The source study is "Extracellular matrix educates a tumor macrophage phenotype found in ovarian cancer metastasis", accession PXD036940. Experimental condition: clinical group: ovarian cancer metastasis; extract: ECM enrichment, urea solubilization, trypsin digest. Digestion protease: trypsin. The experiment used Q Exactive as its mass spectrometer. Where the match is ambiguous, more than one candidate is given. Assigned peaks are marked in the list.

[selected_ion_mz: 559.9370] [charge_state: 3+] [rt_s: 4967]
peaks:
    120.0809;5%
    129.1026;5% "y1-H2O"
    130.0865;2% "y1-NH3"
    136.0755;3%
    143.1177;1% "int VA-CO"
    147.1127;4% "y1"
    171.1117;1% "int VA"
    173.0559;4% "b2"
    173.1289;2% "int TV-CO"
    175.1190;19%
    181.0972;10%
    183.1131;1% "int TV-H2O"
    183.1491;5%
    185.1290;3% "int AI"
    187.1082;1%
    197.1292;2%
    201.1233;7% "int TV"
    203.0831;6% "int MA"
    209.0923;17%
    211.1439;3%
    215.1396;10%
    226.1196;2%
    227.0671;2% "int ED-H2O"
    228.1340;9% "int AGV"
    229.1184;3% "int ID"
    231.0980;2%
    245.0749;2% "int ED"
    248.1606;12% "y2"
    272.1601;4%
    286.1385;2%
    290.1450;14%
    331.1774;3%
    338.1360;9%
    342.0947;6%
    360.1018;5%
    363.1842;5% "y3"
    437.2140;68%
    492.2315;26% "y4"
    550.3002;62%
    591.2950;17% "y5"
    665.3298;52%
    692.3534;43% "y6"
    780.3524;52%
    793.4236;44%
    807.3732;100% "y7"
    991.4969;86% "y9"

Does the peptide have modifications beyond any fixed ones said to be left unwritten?
No, none to report.

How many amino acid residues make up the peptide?
Number of residues: 17.

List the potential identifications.
GDVGMAGVAIDTVEDTK 99%

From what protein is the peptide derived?
Methylmalonyl-CoA mutase, mitochondrial (MMUT, P22033), residues 155 to 171.

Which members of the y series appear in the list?
y1, y2, y3, y4, y5, y6, y7 and y9.

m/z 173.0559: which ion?
m/z 173.0559 is b2: the first 2 residues (GD), charge 1+.